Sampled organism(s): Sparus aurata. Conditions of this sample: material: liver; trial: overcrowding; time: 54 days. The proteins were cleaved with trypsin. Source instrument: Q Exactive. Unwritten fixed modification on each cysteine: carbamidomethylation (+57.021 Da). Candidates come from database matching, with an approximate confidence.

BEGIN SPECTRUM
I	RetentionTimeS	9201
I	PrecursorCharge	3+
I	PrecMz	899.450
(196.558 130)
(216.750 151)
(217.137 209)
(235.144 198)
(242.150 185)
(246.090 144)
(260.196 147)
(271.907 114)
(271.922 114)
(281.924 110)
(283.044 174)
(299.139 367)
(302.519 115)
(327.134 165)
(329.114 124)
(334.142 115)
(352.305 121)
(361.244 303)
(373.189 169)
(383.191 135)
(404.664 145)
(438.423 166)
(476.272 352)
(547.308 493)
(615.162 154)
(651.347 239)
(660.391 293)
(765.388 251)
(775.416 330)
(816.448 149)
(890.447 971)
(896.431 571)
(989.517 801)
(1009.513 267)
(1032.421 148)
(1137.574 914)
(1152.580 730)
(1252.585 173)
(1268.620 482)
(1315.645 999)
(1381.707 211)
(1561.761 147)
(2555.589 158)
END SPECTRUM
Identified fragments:
mz,ion
260.196,y2 +IK
361.244,y3 +T
476.272,y4 +D
547.308,y5 +A
660.391,y6 +L
775.416,y7 +D
890.447,y8 +D
989.517,y9 +V
1152.580,y10 +Y
1315.645,y11 +Y
651.347,b5
765.388,b6 +N
896.431,b7 +M
1009.513,b8 +I
1137.574,b9 +Q
1268.620,b10 +M
1381.707,b11 +I
373.189,b3-H2O
242.150,internal-IQ
246.090,internal-NM
299.139,internal-YY-CO
327.134,internal-YY
Putative peptide: KFDFINMIQMIYYVDDLADTIK
How sure: 99%
Close rivals: n/a
Matched intensity: 75%